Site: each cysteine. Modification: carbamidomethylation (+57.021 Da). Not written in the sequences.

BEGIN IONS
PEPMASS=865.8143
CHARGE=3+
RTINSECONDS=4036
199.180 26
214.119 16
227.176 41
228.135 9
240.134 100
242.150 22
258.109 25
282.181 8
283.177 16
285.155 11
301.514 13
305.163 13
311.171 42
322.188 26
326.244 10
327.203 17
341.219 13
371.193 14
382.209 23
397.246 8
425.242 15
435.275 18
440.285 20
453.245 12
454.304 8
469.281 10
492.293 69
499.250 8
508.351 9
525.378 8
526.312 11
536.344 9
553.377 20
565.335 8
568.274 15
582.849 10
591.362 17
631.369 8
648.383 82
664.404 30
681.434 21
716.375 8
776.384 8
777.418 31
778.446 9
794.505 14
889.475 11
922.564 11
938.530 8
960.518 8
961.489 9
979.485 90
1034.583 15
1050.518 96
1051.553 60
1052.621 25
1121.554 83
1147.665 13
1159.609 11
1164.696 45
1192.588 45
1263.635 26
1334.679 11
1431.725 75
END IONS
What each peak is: [(199.180, "a2"), (214.119, "int. VN"), (227.176, "b2"), (228.135, "int. NL"), (240.134, "int. PAA"), (242.150, "int. LQ"), (258.109, "int. QE"), (282.181, "int. LPA"), (285.155, "int. NLG"), (305.163, "y2-NH3"), (311.171, "int. PAAA"), (322.188, "y2"), (326.244, "b3"), (327.203, "int. LVN"), (371.193, "int. LQE"), (382.209, "int. PAAAA"), (435.275, "y3"), (440.285, "b4"), (453.245, "int. PAAAAA"), (492.293, "y4"), (525.378, "a5"), (536.344, "b5-NH3"), (553.377, "b5"), (591.362, "y5"), (648.383, "y6"), (664.404, "b7-NH3"), (681.434, "b7"), (716.375, "y15++"), (777.418, "y7"), (794.505, "b8"), (922.564, "b9"), (961.489, "y9-H2O"), (979.485, "y9"), (1034.583, "b10-NH3"), (1050.518, "y10"), (1121.554, "y11"), (1147.665, "b11-NH3"), (1164.696, "b11"), (1192.588, "y12"), (1263.635, "y13"), (1334.679, "y14"), (1431.725, "y15")]
Ranked matches:
* LLVNLGALQELPAAAAADSEGVGLFR - 99%
Elemental formula: C116H191N31O36; Matched intensity: 81%; Bond coverage: 20 of 25; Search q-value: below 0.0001; Precursor neutral mass: 2594.421 Da

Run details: Biological source: Streptomyces peucetius subsp. caesius. The proteins had been digested by trypsin. These are HCD spectra acquired on Q Exactive HF.